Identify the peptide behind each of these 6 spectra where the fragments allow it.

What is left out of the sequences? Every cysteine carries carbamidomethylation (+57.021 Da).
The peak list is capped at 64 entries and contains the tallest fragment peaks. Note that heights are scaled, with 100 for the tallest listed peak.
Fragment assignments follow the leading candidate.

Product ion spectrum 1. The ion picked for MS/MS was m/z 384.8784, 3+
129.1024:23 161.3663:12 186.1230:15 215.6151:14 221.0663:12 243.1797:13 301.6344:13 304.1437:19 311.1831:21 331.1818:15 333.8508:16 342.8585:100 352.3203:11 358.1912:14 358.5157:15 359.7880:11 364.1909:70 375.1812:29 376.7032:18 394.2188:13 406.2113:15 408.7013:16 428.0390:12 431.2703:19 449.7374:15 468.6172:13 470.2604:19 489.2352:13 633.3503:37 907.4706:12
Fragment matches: no assignments
Matches: unidentified

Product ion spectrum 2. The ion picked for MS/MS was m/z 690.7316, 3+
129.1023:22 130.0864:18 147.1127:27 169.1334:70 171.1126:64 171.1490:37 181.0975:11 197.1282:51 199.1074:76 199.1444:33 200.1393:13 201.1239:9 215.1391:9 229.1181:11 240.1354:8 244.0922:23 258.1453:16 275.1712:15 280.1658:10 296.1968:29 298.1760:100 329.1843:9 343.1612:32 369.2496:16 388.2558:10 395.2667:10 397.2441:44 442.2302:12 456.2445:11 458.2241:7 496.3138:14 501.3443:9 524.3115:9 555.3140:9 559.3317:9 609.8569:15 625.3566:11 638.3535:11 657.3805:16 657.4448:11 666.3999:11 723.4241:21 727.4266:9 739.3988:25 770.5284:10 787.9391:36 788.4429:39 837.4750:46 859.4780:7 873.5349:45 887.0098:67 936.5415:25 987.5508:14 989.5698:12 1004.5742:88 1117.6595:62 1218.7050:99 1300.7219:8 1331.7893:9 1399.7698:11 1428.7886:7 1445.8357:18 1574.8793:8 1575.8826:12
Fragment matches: no assignments
Matches: no peptide assigned

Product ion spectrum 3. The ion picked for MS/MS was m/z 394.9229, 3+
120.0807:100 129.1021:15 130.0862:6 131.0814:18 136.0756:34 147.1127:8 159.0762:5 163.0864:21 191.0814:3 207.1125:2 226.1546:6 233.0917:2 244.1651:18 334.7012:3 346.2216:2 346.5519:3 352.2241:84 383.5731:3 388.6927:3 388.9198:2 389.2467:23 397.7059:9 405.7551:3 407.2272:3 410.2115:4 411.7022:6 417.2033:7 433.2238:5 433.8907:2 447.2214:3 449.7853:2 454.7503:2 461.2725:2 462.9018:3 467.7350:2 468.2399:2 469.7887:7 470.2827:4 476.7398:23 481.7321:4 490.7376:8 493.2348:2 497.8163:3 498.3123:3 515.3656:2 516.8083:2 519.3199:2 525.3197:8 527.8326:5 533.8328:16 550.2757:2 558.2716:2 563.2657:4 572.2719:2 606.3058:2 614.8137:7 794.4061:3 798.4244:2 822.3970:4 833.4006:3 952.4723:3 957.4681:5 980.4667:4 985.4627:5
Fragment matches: no assignments
Matches: unidentified

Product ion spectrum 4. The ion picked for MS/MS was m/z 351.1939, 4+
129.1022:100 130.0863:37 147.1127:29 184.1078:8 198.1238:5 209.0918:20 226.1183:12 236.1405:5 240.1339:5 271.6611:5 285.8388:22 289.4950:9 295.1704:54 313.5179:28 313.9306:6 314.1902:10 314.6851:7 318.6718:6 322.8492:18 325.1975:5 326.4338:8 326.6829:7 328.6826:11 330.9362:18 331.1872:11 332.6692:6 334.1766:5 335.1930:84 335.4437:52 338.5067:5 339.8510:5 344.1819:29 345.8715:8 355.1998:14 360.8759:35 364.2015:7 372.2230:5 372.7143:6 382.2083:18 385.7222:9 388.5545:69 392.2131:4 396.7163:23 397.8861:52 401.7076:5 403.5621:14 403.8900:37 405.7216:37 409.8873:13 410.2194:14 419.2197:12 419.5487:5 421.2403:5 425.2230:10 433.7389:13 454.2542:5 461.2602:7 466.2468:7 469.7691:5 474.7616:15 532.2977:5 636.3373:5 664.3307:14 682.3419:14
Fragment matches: 129.1022 y(1)-H2O, 335.1930 prec-CH4SO^4, 295.1704 b(8)^3, 335.4437 prec-CH4SO^4 isotope, 130.0863 y(1)-NH3, 147.1127 y(1), 344.1819 b(9)^3, 355.1998 y(3)-NH3, 433.7389 b(8)-NH3^2, 419.2197 b(11)^3, 328.6826 b(6)^2, 364.2015 b(7)^2, 466.2468 y(8)^2, 271.6611 b(5)^2, 454.2542 b(4)-NH3, 236.1405 b(4)^2, 372.2230 y(3)
Matches:
  RRGTANARM(ox)PQK: 0.60

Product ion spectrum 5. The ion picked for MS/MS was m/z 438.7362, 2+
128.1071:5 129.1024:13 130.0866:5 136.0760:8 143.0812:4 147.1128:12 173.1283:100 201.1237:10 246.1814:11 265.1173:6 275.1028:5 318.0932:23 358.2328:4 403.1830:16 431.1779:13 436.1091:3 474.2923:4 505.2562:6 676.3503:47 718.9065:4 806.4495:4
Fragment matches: 173.1283 a(2), 676.3503 y(6), 318.0932 internal SDD, 403.1830 b(4), 129.1024 y(1)-H2O, 431.1779 internal SDDI, 147.1128 y(1), 246.1814 y(2), 201.1237 b(2), 130.0866 y(1)-NH3, 474.2923 y(4)
Matches:
  TVSDDIVK: 0.75

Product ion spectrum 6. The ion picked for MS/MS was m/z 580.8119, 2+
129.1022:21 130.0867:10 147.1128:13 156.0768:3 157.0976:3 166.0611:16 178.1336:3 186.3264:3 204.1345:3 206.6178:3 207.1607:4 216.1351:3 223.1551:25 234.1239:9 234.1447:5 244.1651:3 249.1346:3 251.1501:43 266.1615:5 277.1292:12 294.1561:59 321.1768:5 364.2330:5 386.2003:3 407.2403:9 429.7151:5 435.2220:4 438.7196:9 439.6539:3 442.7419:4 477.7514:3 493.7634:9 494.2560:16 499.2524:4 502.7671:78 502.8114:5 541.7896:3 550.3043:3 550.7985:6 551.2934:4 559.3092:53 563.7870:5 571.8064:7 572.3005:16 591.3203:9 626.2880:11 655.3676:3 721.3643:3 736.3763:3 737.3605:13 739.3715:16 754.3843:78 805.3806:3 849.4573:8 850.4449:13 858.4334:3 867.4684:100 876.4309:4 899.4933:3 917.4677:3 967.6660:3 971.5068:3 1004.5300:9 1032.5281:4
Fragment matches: no assignments
Matches: not identified

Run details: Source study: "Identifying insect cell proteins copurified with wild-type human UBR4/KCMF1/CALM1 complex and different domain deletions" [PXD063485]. Sampled organism(s): Trichoplusia ni. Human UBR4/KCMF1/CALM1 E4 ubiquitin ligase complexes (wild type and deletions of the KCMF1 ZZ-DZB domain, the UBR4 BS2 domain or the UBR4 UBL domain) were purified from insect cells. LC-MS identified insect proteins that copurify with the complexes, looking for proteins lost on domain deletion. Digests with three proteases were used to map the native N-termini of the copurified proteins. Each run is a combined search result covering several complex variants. The sample: strain: High Five cells; material: purified recombinant human UBR4/KCMF1/CALM1 complex with copurified insect proteins; extract: HisTrap affinity and size-exclusion purification. Digested with trypsin. MS/MS on Orbitrap Exploris 480, fragmentation by HCD.